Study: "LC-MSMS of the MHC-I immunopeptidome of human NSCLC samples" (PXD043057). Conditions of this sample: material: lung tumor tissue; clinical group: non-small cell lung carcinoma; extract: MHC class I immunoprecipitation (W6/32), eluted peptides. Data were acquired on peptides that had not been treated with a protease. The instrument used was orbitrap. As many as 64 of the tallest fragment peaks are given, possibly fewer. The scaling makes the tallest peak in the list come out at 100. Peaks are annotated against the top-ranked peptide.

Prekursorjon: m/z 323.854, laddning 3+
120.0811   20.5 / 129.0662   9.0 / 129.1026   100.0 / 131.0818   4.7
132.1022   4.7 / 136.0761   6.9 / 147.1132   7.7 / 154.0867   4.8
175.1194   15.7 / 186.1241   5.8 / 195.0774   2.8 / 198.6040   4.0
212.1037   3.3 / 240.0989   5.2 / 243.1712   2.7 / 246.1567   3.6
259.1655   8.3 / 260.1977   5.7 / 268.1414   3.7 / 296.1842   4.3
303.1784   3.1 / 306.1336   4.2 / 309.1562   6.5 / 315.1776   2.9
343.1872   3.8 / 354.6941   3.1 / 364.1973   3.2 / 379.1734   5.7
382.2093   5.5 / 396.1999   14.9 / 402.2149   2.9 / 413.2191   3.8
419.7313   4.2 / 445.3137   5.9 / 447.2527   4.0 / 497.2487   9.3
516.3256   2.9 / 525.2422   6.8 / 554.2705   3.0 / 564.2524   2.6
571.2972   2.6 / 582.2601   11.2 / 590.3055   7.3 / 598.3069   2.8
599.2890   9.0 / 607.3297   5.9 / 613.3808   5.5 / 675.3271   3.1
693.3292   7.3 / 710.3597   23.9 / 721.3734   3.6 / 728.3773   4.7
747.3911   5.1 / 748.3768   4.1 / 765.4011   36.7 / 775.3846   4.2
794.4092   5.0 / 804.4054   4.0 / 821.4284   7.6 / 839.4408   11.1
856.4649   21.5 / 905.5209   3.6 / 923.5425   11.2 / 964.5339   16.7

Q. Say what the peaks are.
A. y1 +I 132.1022; y2 +K 260.1977; y4 +GK 445.3137; b2 +[Gln->pyro-Glu]-QQ 240.0989; b3 +R 396.1999; b3++ 198.6040; b4 +E 525.2422; b5 +G 582.2601; b6 +K 710.3597; b7++ +K 419.7313; y2-NH3 243.1712; b3-NH3 379.1734; b5-H2O 564.2524; b6-NH3 693.3292; b7-NH3 821.4284; a2 212.1037; a4 497.2487; a5 554.2705

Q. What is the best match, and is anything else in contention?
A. [Gln->pyro-Glu]-QQREGKKI, near certain

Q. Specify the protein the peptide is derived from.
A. Sushi domain-containing protein 1 (SUSD1, Q6UWL2), residues 49 to 56.

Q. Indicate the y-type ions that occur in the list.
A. y1, y2 and y4.

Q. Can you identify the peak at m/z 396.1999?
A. m/z 396.1999 is labelled b3, which refers to the first 3 residues (QQR), charge 1+.